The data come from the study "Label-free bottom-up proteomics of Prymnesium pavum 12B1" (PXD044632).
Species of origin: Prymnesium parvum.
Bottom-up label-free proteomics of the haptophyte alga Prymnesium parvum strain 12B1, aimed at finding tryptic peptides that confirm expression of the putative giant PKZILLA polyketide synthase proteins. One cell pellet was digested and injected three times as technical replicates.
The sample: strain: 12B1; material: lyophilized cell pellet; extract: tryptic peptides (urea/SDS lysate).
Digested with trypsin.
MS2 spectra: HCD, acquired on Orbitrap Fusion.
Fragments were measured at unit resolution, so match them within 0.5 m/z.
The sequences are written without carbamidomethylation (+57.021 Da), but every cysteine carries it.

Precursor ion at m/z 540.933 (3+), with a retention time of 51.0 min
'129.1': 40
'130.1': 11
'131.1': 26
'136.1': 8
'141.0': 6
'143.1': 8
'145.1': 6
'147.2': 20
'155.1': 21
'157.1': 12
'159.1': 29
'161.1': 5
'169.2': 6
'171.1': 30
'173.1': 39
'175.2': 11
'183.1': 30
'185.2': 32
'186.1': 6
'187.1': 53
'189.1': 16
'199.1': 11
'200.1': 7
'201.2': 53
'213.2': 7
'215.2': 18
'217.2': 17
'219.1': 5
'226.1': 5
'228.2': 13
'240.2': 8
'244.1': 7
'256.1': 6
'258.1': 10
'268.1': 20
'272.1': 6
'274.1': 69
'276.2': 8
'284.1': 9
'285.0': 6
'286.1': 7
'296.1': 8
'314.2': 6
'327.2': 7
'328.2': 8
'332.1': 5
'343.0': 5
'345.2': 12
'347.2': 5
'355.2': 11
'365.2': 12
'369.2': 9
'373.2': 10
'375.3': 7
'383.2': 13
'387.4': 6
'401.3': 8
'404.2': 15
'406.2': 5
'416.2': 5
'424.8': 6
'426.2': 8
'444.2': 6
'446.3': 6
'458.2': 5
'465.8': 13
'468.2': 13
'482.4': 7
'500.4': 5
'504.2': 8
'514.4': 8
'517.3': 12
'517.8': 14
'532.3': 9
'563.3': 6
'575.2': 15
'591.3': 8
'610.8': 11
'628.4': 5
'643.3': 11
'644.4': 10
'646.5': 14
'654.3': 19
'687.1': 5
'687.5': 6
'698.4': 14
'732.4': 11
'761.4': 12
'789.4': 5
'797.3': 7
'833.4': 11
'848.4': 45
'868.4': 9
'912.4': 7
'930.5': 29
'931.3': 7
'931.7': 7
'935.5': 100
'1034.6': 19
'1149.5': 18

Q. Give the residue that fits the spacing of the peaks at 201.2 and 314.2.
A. Here the gap is 113.0, a match for leucine or isoleucine (L/I) with its residue mass of 113.1.

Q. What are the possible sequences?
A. EAISADVSSDELKEK (confidence 99%)

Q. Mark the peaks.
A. 129.1 y1-18, 147.2 y1, 173.1 a2, 183.1 b2-18, 201.2 b2, 276.2 y2, 296.1 b3-18, 314.2 b3, 383.2 b4-18, 401.3 b4, 404.2 y3, 424.8 y7(2+), 468.2 y8(2+), 500.4 y4-17, 517.3 y4, 517.8 y9(2+), 575.2 y10(2+), 610.8 y11(2+), 628.4 y5-18, 646.5 y5, 654.3 y12(2+), 761.4 y6, 848.4 y7, 935.5 y8, 1034.6 y9, 1149.5 y10

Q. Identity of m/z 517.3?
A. For m/z 517.3, the assignment is y4: the last 4 residues (LKEK), charge 1+.

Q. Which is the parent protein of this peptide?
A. Uncharacterized protein (AB1Y20_008912, A0AB34K312), residues 607 to 621.

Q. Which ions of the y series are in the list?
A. y1, y2, y3, y4, y5, y6, y7, y8, y9, y10, y11 and y12.

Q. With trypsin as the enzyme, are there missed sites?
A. After K13; 1 in total.